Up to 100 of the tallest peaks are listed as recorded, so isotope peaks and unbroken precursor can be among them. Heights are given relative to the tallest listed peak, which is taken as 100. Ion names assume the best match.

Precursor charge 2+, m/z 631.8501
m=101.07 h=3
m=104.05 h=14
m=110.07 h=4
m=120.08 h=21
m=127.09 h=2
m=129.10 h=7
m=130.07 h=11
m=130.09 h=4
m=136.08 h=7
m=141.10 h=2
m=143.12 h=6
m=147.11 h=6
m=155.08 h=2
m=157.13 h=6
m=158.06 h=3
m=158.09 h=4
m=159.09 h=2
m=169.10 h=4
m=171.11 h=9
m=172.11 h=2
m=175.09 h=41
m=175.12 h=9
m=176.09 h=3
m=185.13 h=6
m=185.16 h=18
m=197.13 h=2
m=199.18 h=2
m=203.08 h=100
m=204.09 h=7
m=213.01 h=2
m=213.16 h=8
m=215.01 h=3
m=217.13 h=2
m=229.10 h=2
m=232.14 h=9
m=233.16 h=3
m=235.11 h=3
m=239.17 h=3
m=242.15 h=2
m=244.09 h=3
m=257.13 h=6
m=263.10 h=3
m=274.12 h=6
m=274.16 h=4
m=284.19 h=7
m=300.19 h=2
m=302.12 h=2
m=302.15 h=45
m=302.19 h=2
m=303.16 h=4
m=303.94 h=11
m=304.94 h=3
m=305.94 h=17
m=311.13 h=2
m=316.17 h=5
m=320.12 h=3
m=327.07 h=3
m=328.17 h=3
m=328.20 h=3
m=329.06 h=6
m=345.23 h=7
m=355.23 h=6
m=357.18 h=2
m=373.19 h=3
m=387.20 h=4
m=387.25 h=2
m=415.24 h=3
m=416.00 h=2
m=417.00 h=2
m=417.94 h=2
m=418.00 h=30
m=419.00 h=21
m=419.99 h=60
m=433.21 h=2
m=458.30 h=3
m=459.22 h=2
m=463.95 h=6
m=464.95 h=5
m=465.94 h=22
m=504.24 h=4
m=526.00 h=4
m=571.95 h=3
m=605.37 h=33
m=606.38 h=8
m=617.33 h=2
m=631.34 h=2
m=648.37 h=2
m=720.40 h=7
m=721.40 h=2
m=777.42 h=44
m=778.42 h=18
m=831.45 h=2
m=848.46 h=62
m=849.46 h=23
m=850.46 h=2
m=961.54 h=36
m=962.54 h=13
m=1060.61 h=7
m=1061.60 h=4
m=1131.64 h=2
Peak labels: y1 +R 175.12, y2 +G 232.14, y3 +L 345.23, y4 +L 458.30, y5 +F 605.37, y6 +D 720.40, y7 +G 777.42, y8 +A 848.46, y9 +L 961.54, y10 +V 1060.61, y11 +A 1131.64, b2 +MA 203.08, b3 +V 302.15, b4 +L 415.24, y1-NH3 158.09, y3-NH3 328.20, a2 175.09, a3 274.16, int(AV-CO) 143.12, int(LA-CO) 157.13, int(AV) 171.11, int(LA) 185.13, int(VL-CO) 185.16, int(VL) 213.16, int(DF-CO) 235.11, int(LAG) 242.15, int(AGD) 244.09, int(DF) 263.10, int(AVL) 284.19, int(GDF) 320.12, int(AVLA) 355.23, int(LAGD) 357.18, int(GDFL) 433.21, M immonium 104.05, F immonium 120.08, a2 iso1 176.09, b2 iso1 204.09, b3 iso1 303.16, y5 iso1 606.38, y7 iso1 778.42, y8 iso1 849.46, y8 iso2 850.46, y9 iso1 962.54
Shortlist:
- MAVLAGDFLLGR | firm
Formula: C57H95N15O15S
Monoisotopic mass: 1261.6853 Da
Error: +0.3 ppm
Intensity explained: 65%
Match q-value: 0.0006
Source protein: Trans-hexaprenyltranstransferase (DASC09_038330, A0AAV5QQS8)
Position in protein: 232-243
Neutral mass: 1261.686 Da
Residues whose order the peaks leave open: none

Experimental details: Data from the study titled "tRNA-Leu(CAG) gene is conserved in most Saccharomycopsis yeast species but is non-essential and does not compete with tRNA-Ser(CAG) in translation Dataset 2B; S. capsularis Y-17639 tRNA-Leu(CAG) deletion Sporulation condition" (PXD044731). Sampled organism(s): Saccharomycopsis capsularis. The peptides result from digestion with trypsin. Recorded with HCD fragmentation (instrument: Q Exactive).